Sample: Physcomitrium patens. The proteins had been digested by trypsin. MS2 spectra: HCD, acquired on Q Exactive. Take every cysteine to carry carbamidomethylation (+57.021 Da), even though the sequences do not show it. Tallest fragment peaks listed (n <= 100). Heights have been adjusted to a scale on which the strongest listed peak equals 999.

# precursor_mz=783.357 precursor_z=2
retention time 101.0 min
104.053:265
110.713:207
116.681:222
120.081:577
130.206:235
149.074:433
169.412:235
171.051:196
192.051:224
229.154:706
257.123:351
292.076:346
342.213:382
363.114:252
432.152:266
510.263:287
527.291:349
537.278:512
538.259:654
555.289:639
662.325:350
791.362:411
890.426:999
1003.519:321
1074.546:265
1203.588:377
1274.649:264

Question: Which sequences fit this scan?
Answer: MCAEAIVEGSANGTR
Match probability: 0.99

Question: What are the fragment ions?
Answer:
104.053  M immonium
292.076  b2+
363.114  b3+
432.152  internal-CAEA
662.325  y7+
791.362  y8+
890.426  y9+
1003.519  y10+
1074.546  y11+
1203.588  y12+
1274.649  y13+

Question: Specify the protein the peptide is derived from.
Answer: Geranylgeranyl diphosphate reductase, chloroplastic (LOC112295439, A9U1T8), residues 412 to 426 (shared; other genes: 2).

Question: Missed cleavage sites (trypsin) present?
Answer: Zero missed sites.

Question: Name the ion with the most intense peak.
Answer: The peak at m/z 890.426 comes from y9+, that is, the last 9 residues (VEGSANGTR), charge 1+.

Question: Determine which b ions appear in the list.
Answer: b2 and b3.